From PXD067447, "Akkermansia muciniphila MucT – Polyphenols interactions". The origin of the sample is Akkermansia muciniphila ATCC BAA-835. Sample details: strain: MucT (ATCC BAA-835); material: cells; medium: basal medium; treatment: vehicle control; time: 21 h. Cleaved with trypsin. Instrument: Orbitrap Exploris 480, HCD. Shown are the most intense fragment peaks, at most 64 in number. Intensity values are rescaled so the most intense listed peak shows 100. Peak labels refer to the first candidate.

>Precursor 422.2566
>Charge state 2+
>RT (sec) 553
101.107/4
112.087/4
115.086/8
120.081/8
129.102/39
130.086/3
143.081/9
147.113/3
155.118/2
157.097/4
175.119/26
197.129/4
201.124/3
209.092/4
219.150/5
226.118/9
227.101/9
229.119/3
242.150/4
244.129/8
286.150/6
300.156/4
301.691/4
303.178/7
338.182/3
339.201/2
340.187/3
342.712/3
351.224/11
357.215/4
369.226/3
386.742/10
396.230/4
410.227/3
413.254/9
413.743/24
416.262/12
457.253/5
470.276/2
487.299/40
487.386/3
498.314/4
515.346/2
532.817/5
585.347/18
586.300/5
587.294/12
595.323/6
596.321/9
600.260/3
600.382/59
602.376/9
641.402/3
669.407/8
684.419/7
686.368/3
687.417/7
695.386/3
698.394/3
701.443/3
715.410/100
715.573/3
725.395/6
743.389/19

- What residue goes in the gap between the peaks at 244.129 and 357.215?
  The spacing comes out at 113.086. That corresponds to leucine or isoleucine (L/I), residue mass 113.084.

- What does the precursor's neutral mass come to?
  842.499 Da, i.e. (m/z − 1.00728) × 2.

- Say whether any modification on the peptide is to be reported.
  No, nothing to report.

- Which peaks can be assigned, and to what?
  y1 +R	175.119
y2 +Q	303.178
y3 +I	416.262
y4 +A	487.299
y5 +I	600.382
y6 +D	715.410
b2 +KD	244.129
b3 +I	357.215
y2-NH3	286.150
y4-NH3	470.276
b2-H2O	226.118
b2-NH3	227.101
b3-H2O	339.201
b3-NH3	340.187
a1	101.107
parent-H2O++	413.254
parent-NH3++	413.743
internal-DI-CO	201.124
internal-DI	229.119
internal-DIA	300.156
immonium R-NH3	112.087

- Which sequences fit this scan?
  KDIAIQR, 99%
Likely interfering peptide: AAVSALRR, charge 2, m/z 422.26; its peaks: b2 143.081, b3 242.150, y4 515.346, y5 602.376, b7 669.407, y6 701.443